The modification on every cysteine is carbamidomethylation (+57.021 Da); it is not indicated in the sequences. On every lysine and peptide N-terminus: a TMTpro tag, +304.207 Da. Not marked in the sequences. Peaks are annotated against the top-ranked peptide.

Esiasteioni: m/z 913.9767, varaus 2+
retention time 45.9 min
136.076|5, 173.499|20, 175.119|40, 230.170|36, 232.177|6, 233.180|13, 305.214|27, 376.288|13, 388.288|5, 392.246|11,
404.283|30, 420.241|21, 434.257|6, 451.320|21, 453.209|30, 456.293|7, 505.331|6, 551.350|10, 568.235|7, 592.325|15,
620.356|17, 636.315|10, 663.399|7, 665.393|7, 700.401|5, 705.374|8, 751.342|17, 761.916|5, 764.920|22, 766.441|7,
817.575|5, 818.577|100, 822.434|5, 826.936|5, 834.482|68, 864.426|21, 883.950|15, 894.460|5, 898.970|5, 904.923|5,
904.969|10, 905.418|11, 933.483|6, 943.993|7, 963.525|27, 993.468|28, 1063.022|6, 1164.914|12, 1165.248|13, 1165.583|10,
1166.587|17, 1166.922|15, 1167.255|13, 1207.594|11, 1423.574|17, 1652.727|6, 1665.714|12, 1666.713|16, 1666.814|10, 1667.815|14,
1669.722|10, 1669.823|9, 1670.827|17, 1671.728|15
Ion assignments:
175.12 y1 +R
456.29 y4 +PLA
834.48 y8
963.53 y9 +E
1207.59 y11 +ED
392.25 b1 +S
505.33 b2 +L
620.36 b3 +D
864.43 b5 +ED
993.47 b6 +E
904.97 p-H2O^2
305.21 tag ion
Candidate: SLDEDEPPPSPLAR
Est. probability: 0.99
Also possible: none close
PTMs: only the fixed ones | Formula: C73[13C]7H128N18[15N]2O28 | Calculated monoisotopic mass: 1825.9382 Da | Precursor mass error: +0.3 ppm | Matched intensity: 28% | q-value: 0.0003 | Species: Rattus norvegicus | Neutral mass: 1825.939 Da
Probable co-eluting peptide: VFNTYSNEDYDR (2+), giving y3 453.21, b2 551.35, y4 568.24, b3 665.39, b4 766.44, y11 1423.57

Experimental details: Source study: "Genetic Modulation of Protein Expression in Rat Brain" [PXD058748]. Sampled organism(s): Rattus norvegicus. Sample details: material: whole brain. Proteins were proteolysed with trypsin. MS2 spectra: HCD, acquired on Orbitrap Fusion.